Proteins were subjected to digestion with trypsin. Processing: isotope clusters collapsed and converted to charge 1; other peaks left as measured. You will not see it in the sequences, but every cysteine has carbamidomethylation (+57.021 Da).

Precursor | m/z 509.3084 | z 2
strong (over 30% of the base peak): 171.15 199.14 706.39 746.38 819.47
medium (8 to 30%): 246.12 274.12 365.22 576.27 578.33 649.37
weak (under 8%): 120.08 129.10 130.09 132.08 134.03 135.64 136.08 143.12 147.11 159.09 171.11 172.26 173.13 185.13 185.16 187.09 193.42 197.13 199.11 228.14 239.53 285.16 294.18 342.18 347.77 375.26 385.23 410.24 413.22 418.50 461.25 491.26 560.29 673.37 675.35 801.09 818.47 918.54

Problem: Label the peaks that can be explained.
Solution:
  147.11 y(1)+ +K
  294.18 y(2)+ +F
  365.22 y(3)+ +A
  578.33 y(6)+ +GGV
  649.37 y(7)+ +A
  706.39 y(8)+ +G
  819.47 y(9)+ +I
  410.24 y(9)++
  918.54 y(10)+ +V
  199.14 b(2)+ +VV
  129.10 y(1)-H2O+
  130.09 y(1)-NH3+
  171.15 a(2)+
  143.12 int IG-CO
  171.11 int IG
  228.14 int GVA
  285.16 int AGGV
  120.08 Imm-F

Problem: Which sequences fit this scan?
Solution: VVIGAGGVAFK
How sure: high

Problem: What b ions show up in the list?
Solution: b2.